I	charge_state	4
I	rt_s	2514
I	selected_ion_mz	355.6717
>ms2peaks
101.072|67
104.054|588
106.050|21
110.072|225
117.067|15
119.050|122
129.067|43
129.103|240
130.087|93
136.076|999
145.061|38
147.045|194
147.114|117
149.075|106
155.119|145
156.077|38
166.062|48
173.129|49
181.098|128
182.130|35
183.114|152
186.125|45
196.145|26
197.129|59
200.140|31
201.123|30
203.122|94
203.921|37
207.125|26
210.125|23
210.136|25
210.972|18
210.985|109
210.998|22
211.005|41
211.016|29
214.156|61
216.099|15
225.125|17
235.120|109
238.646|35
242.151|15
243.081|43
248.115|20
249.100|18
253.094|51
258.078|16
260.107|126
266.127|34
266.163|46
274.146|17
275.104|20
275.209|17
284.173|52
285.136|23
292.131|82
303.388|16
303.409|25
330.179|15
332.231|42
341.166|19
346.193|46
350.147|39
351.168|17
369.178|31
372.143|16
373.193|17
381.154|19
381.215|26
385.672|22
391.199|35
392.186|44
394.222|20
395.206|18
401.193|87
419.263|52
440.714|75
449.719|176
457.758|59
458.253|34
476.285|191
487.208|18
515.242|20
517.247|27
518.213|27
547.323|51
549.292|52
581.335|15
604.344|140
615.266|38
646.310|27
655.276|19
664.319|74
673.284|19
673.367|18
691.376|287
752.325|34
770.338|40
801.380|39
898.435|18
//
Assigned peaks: y1 +K 147.114, y2 +H 284.173, y4 +HQ 549.292, y5 +D 664.319, y6 +H 801.380, y6++ 401.193, y7 +P 898.435, y7++ 449.719, y8++ +M 515.242, b2 +YQ 292.131, b3 +V 391.199, y1-H2O 129.103, y1-NH3 130.087, y2-H2O 266.163, y3-H2O 394.222, y3-NH3 395.206, y5-H2O 646.310, y6-H2O++ 392.186, y7-H2O++ 440.714, b2-NH3 275.104, b3-H2O 373.193, prec-H2O++++ 351.168, int PH-CO 207.125, int PH 235.120, int HD 253.094, int HQ 266.127, int PHD 350.147, int DHQ 381.154, int PHDH 487.208, int HDHQ 518.213, int PHDHQ 615.266, int PHDHQH 752.325, immonium Q 101.072, immonium M 104.054, immonium H 110.072, immonium Y 136.076
Potential peptides:
- YQVMPHDHQHK - 99%
PTMs: none; Formula: C62H90N20O17S; Monoisotopic mass: 1418.6514 Da; Mass error: +4.5 ppm; Explained intensity: 52%; Backbone bonds with an ion: 8 of 10; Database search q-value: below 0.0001; Residues whose order the peaks leave open: Y1-Q2, H8-Q9
Probable co-eluting peptide: MQISGAGSGKK, 3+, precursor 355.19. Ions: b2 260.107, y2 275.209, y3 332.231, y4 419.263, y5 476.285, b5 517.247, y6 547.323, y7 604.344, y8 691.376

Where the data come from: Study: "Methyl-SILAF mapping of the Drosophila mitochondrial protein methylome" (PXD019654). Sampled organism(s): Drosophila melanogaster. The digest was prepared with trypsin. Fragmentation | HCD.